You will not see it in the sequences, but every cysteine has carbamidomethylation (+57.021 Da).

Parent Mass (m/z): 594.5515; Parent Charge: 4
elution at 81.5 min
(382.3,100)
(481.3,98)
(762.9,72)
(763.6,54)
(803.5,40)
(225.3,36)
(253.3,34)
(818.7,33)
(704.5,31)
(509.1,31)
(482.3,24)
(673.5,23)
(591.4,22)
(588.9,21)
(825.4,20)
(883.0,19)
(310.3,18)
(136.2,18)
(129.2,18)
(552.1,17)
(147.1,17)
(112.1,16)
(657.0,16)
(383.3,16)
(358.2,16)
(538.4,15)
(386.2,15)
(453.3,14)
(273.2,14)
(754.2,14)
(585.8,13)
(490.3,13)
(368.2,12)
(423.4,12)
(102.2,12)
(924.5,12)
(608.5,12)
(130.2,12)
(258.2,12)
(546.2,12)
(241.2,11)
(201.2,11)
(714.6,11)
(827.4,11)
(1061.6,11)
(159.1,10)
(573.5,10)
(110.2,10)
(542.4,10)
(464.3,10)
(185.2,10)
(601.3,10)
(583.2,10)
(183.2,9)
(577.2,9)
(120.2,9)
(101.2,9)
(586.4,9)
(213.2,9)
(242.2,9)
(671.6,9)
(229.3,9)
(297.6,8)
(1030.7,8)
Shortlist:
* [+26.0157]-ILEVLQEPDNHHVSAEDLYK, 85%
* other, 15%
Calculated monoisotopic mass: 2374.1805 Da
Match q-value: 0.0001
Measured neutral mass: 2374.177 Da
Residues whose order the peaks leave open: I1-L2, L5-Q6, N10-H11, S14-E16
Ion assignments:
mz,ion
147.1,y1 +K
310.3,y2 +Y
423.4,y3 +L
538.4,y4 +D
825.4,y7 +SAE
924.5,y8 +V
1061.6,y9 +H
657.0,y11 2+ +NH
714.6,y12 2+ +D
762.9,y13 2+ +P
509.1,y13 3+
827.4,y14 2+ +E
253.3,b2 +[+26.0157]-IL
382.3,b3 +E
481.3,b4 +V
129.2,y1-H2O
704.5,b6-H2O
112.1,a1
225.3,a2
453.3,a4
110.2,Imm-H
136.2,Imm-Y
383.3,b3 iso1
482.3,b4 iso1

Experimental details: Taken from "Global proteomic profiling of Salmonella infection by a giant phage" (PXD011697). Experimental condition: organism: Salmonella enterica serovar Typhimurium; material: cells; medium: M9CA medium with glucose. Digestion: trypsin. The experiment used Orbitrap Fusion Lumos as its mass spectrometer. The fragment scans are low resolution (about ±0.5 m/z).